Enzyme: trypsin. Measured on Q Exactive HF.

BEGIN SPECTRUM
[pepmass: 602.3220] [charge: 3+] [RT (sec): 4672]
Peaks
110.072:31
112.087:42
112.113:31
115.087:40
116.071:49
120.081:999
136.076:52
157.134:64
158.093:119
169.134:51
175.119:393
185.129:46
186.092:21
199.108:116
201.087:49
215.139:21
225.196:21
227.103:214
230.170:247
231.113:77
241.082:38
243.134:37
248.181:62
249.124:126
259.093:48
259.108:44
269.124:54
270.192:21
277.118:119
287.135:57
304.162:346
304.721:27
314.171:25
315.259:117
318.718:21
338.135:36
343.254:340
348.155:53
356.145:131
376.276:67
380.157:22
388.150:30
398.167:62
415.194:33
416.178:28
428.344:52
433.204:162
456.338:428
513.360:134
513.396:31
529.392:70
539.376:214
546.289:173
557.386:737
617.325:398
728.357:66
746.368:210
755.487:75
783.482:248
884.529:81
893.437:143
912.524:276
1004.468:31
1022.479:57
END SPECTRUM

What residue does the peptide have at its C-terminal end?
R, that is, arginine.

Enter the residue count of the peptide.
13 residues.

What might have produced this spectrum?
[+229.1629]-LLTPEEFEAIEER
ID confidence: 99%

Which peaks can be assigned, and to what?
imm. R-17 at 112.09; imm. F at 120.08; int(AI-28) at 157.13; y1-17 at 158.09; y1 at 175.12; int(AI) at 185.13; int(TP) at 199.11; int(EA) at 201.09; int(LT) at 215.14; int(PE) at 227.10; cleaved tag at 230.17; int(EE-18) at 241.08; int(IE) at 243.13; int(EF-28) at 249.12; int(EE) at 259.09; int(EF-18) at 259.11; int(EF) at 277.12; y2-17 at 287.14; y2 at 304.16; int(EAI) at 314.17; a1 at 315.26; int(PEE-18) at 338.14; b1 at 343.25; int(FEA) at 348.16; int(PEE) at 356.15; y3-18 at 415.19; y3-17 at 416.18; a2 at 428.34; y3 at 433.20; b2 at 456.34; a3 at 529.39; b3-18 at 539.38; y4 at 546.29; b3 at 557.39; y5 at 617.33; y6-18 at 728.36; y6 at 746.37; a5 at 755.49; b5 at 783.48; a6 at 884.53; y7 at 893.44; b6 at 912.52; y8-18 at 1004.47; y8 at 1022.48

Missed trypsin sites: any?
No.

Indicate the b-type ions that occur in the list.
b1, b2, b3, b5 and b6.